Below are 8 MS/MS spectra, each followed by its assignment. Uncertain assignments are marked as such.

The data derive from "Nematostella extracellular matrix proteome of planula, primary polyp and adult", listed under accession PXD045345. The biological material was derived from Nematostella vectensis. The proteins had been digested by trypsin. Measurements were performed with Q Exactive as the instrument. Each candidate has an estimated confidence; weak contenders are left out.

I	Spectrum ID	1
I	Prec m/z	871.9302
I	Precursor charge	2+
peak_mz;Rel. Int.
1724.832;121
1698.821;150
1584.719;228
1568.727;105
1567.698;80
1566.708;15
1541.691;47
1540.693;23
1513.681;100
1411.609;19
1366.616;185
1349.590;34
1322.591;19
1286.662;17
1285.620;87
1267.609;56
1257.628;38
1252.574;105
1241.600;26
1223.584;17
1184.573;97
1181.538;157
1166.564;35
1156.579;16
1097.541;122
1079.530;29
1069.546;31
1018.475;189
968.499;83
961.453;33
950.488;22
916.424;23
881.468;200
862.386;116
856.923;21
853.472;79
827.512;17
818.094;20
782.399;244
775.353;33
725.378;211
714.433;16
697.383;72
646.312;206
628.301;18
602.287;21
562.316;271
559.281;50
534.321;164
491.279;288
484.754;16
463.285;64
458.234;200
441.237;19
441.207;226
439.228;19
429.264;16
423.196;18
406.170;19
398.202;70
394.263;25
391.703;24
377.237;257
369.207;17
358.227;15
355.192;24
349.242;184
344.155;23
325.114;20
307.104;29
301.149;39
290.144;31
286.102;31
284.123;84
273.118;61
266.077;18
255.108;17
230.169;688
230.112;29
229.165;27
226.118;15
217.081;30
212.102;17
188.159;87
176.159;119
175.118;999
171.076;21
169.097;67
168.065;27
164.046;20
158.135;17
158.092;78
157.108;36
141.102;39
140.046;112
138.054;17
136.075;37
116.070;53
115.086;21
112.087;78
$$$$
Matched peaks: y1 (175.12), y2 (290.14), y4 (458.23), y5 (559.28), y6 (646.31), y7 (775.35), y8 (862.39), y9 (961.45), y10 (1018.48), y11 (1181.54), y12 (1252.57), y13 (1366.62), b1 (377.24), b2 (491.28), b3 (562.32), b4 (725.38), b5 (782.40), b6 (881.47), b7 (968.50), b8 (1097.54), b9 (1184.57), b10 (1285.62), b13 (1568.73), y1-H2O (157.11), y1-NH3 (158.09), y2-NH3 (273.12), y3-NH3 (344.16), y4-NH3 (441.21), y6-H2O (628.30), y13-NH3 (1349.59), b7-H2O (950.49), b8-H2O (1079.53), b9-H2O (1166.56), b10-H2O (1267.61), a1 (349.24), a2 (463.29), a3 (534.32), a4 (697.38), a6 (853.47), a8 (1069.55), a9 (1156.58), a10 (1257.63), PA-CO internal (141.10), PA internal (169.10), SE internal (217.08), PAD internal (284.12), NAYG internal (406.17), imm R-NH3 (112.09), imm Y (136.08), whole tag (230.17)
Sequence: [TMT6plex]-FNAYGVSESTPADR (confident, 99%)
Error: -0.9 ppm
Precursor neutral mass: 1741.846 Da

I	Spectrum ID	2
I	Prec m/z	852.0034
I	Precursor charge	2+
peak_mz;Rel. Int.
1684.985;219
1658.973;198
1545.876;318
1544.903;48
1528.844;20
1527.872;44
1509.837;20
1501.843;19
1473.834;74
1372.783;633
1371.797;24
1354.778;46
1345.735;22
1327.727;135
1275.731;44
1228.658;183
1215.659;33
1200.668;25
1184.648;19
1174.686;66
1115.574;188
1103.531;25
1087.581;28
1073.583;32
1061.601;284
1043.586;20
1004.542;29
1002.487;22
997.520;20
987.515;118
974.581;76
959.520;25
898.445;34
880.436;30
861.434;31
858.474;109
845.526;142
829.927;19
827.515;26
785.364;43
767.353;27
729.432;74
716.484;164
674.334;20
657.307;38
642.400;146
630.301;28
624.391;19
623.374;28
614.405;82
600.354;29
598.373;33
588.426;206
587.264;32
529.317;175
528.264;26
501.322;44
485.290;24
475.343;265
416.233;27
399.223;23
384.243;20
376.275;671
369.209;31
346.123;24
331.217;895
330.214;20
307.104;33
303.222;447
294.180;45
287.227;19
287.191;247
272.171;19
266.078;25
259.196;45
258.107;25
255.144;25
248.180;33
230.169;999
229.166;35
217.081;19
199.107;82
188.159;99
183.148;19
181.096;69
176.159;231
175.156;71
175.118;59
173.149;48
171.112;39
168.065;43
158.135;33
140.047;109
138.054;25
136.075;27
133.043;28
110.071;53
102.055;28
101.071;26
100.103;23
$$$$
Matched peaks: y1 (376.28), y2 (475.34), y3 (588.43), y4 (716.48), y5 (845.53), y7 (1061.60), y8 (1174.69), y9 (1275.73), y10 (1372.78), b1 (331.22), b3 (529.32), b4 (642.40), b5 (729.43), b6 (858.47), b7 (987.52), b8 (1115.57), b9 (1228.66), b10 (1327.73), y5-H2O (827.52), y7-H2O (1043.59), y10-H2O (1354.78), b4-H2O (624.39), a1 (303.22), a3 (501.32), a4 (614.41), a7 (959.52), a8 (1087.58), a9 (1200.67), PT-CO internal (171.11), PT-H2O internal (181.10), PT internal (199.11), SE internal (217.08), EQ internal (258.11), SEE internal (346.12), PTIS internal (399.22), PTISE internal (528.26), PTISEE internal (657.31), imm Q (101.07), imm E (102.06), whole tag (230.17)
Sequence: [TMT6plex]-TPTISEEQLVK[TMT6plex] (confident, 99%)
Error: +0.2 ppm
Precursor neutral mass: 1701.992 Da

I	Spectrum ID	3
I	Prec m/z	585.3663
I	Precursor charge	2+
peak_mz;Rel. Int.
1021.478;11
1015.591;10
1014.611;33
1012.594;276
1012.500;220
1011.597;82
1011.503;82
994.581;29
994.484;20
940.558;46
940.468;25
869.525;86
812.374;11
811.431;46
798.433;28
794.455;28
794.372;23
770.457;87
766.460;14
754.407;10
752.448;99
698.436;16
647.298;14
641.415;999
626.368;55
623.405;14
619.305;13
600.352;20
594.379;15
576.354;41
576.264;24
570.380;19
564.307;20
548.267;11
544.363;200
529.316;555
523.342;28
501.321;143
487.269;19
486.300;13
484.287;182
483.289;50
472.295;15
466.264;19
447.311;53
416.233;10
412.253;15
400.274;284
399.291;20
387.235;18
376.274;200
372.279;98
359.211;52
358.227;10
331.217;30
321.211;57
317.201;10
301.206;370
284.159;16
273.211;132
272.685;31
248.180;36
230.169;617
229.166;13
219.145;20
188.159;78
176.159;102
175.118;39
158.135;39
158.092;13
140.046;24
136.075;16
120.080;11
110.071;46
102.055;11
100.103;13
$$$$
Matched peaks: y1 (376.27), y2 (447.31), y3 (544.36), y4 (641.42), y4^2 (321.21), y5 (770.46), y6 (869.53), b1 (301.21), b2 (400.27), b3 (529.32), b4 (626.37), b6 (794.46), y4-H2O (623.41), y5-H2O (752.45), a1 (273.21), a2 (372.28), a3 (501.32), a6 (766.46), prec-H2O^2 (576.35), imm E (102.06), whole tag (230.17)
Sequence: [TMT6plex]-AVEPPAK[TMT6plex] (confident, 99%)
Error: -3.5 ppm
Precursor neutral mass: 1168.718 Da

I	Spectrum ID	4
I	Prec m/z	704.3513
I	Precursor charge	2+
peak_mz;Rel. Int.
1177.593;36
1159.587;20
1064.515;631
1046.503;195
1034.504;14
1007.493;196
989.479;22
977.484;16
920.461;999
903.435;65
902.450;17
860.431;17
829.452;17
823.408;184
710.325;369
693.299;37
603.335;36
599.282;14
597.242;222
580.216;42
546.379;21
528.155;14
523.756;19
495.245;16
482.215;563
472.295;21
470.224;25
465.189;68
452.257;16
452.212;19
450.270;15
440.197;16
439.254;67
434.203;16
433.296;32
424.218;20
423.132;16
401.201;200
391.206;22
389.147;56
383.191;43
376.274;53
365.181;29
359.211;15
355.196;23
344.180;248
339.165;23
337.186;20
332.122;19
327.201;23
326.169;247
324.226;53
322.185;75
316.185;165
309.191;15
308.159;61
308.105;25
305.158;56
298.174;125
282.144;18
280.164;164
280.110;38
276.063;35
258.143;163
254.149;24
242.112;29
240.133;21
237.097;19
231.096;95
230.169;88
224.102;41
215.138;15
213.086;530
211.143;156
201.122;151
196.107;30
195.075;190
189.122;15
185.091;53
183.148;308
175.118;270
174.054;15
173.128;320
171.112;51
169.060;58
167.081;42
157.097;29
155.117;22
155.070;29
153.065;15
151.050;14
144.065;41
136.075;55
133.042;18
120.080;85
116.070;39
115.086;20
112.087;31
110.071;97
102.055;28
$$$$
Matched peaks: y1 (175.12), y2 (322.19), y3 (482.22), y4 (597.24), y5 (710.33), y6 (823.41), y7 (920.46), y8 (1007.49), y9 (1064.52), y10 (1177.59), b1 (144.07), b2 (231.10), b3 (344.18), b4 (401.20), y2-NH3 (305.16), y3-NH3 (465.19), y4-NH3 (580.22), y5-NH3 (693.30), y7-H2O (902.45), y7-NH3 (903.44), y8-H2O (989.48), y8-H2O^2 (495.25), y9-H2O (1046.50), y9-H2O^2 (523.76), y10-H2O (1159.59), b2-H2O (213.09), b3-H2O (326.17), b4-H2O (383.19), b5-H2O (470.22), a1 (116.07), a3 (316.19), SP-CO internal (157.10), SP-H2O internal (167.08), LG internal (171.11), SL-CO internal (173.13), PI-CO internal (183.15), SP internal (185.09), SL internal (201.12), PI internal (211.14), GSP-H2O internal (224.10), SLG-H2O internal (240.13), GSP internal (242.11), SLG internal (258.14), DC[Carbamidomethyl] internal (276.06), C[Carbamidomethyl]F-CO internal (280.11), SPI-H2O internal (280.16), SPI internal (298.17), C[Carbamidomethyl]F internal (308.11), PIL internal (324.23), LGSP internal (355.20), LDC[Carbamidomethyl] internal (389.15), DC[Carbamidomethyl]F internal (423.13), PILD internal (439.25), PILDC[Carbamidomethyl] internal (599.28), imm R-NH3 (112.09), imm F (120.08), imm C(cam) (133.04)
Sequence: [Acetyl]-TSLGSPILDC[Carbamidomethyl]FR (confident, 99%)
Error: +1.2 ppm
Precursor neutral mass: 1406.688 Da

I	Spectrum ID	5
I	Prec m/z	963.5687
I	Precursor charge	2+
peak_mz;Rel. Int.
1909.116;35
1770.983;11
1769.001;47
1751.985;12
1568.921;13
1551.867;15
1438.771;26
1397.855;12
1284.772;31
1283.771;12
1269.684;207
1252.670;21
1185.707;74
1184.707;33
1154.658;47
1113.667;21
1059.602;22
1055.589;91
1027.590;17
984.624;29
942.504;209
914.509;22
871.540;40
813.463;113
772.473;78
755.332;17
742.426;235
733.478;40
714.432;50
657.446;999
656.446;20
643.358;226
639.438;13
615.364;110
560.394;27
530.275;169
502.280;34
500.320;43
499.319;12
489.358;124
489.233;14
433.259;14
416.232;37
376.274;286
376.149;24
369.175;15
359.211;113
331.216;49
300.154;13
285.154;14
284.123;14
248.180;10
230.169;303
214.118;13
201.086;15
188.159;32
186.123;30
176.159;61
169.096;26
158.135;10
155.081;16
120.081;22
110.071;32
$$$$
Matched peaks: y1 (376.27), y2 (489.36), y3 (560.39), y4 (657.45), y5 (772.47), y6 (871.54), y7 (984.62), y8 (1113.67), y9 (1184.71), y10 (1283.77), b1 (359.21), b2 (416.23), b3 (530.28), b4 (643.36), b5 (742.43), b6 (813.46), b7 (942.50), b8 (1055.59), b9 (1154.66), b10 (1269.68), y4-H2O (639.44), a1 (331.22), a3 (502.28), a4 (615.36), a5 (714.43), a7 (914.51), a8 (1027.59), PA internal (169.10), AE internal (201.09), DPA internal (284.12), GNL internal (285.15), VAE internal (300.15), whole tag (230.17)
Sequence: [TMT6plex]-EGNLVAEIVDPALK[TMT6plex] (confident, 99%)
Error: -0.6 ppm
Precursor neutral mass: 1925.123 Da

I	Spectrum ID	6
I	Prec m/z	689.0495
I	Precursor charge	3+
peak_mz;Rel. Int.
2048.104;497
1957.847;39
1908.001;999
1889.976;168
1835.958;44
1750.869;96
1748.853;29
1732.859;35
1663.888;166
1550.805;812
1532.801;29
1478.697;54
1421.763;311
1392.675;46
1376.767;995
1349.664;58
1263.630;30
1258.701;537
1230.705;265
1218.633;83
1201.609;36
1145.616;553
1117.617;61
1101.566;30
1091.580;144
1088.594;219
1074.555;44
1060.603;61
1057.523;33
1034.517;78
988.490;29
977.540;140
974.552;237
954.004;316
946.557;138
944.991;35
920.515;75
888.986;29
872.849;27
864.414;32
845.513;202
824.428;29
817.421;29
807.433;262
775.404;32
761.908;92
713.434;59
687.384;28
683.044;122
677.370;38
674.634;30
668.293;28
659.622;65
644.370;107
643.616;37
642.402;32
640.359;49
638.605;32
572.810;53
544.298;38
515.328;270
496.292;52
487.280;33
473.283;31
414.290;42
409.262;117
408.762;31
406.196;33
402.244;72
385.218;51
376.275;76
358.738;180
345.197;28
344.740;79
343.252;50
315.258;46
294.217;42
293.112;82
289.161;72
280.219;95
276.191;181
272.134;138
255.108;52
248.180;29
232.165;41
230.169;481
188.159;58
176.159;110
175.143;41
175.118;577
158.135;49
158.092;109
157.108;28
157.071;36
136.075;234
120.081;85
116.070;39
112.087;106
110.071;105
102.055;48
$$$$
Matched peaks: no ion series assigned
Sequence: no confident match
Precursor neutral mass: 2064.127 Da

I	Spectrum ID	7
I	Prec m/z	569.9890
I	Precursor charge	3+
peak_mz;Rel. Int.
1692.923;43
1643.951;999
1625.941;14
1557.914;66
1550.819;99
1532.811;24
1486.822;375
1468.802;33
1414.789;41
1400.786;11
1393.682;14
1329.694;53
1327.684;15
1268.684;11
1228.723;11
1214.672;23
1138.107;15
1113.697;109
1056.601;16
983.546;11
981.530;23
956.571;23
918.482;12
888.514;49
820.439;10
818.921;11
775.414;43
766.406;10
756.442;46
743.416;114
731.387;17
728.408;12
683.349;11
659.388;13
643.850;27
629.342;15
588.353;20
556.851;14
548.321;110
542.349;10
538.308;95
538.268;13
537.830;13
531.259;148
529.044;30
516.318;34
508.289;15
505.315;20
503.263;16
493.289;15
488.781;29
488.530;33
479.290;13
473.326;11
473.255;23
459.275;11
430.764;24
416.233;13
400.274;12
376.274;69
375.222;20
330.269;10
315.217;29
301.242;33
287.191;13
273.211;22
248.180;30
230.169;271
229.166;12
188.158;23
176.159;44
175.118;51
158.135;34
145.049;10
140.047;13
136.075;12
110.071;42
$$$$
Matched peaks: y1 (376.27), y2 (505.32), y5 (820.44), b1 (287.19), b2 (416.23), b3 (531.26), b4 (888.51), b5^2 (493.29), b6 (1056.60), y3-CH4SO (588.35), y4-CH4SO (659.39), y5-CH4SO (756.44), y6-CH4SO (1113.70), y7-CH4SO (1228.72), b8-CH4SO (1268.68), a3 (503.26), whole tag (230.17)
Sequence: [TMT6plex]-GEDK[TMT6plex]PAM[Oxidation]EK[TMT6plex] (probable, 90%)
Error: -1.7 ppm
Precursor neutral mass: 1706.945 Da

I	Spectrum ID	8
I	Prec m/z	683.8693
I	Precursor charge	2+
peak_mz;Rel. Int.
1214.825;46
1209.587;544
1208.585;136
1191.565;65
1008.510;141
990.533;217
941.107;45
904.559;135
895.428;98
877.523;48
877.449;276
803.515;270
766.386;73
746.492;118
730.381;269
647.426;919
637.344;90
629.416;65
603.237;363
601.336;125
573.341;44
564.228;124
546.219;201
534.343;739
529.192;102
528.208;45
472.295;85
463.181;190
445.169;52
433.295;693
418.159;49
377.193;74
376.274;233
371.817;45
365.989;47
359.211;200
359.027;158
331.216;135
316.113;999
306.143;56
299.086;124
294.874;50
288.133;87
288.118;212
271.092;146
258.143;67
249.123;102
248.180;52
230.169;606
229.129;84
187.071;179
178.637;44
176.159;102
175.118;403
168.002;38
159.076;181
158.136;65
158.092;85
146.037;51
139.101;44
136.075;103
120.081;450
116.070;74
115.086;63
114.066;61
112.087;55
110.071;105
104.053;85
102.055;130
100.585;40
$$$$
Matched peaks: y1 (175.12), y3 (377.19), y5 (637.34), y6 (766.39), y7 (895.43), y8 (1008.51), b1 (359.21), b2 (472.30), b3 (601.34), b4 (730.38), b5 (877.45), b6 (990.53), y1-NH3 (158.09), y2-NH3 (229.13), a1 (331.22), a3 (573.34), imm E (102.06), imm M (104.05), imm R-NH3 (112.09), imm F (120.08), whole tag (230.17)
Sequence: [TMT6plex]-ELEEFLMAR (probable, 90%)
Error: +5.5 ppm
Precursor neutral mass: 1365.724 Da